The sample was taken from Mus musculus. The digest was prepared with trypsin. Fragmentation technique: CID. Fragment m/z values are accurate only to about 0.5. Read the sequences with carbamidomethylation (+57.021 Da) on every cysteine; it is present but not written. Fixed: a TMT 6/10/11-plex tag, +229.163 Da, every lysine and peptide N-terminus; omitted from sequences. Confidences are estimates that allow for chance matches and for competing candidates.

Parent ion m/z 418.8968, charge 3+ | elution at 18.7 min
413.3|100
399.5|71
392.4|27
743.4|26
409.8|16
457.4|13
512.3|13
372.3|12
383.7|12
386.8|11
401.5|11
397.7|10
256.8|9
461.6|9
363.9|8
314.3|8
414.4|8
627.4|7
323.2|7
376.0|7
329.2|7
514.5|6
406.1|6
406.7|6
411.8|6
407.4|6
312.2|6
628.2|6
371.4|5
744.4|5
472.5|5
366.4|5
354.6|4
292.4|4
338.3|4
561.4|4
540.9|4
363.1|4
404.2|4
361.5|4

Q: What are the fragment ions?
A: 312.2 y2+ +HR | 512.3 y4+ +IS | 256.8 y4++ | 627.4 y5+ +D | 314.3 y5++ | 371.4 y6++ +N | 399.5 y7++ +G | 329.2 b1+ +V | 457.4 b2+ +Q | 514.5 b3+ +G | 743.4 b5+ +ND | 372.3 b5++ | 540.9 b8++ +ISH | 413.3 precursor-H2O+++ | 744.4 b5+ iso1

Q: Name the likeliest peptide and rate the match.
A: VQGNDISHR
Est. probability: 0.99

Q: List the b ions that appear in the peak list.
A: b1, b2, b3, b5 and b8.

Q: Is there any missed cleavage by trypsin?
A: The peptide contains none.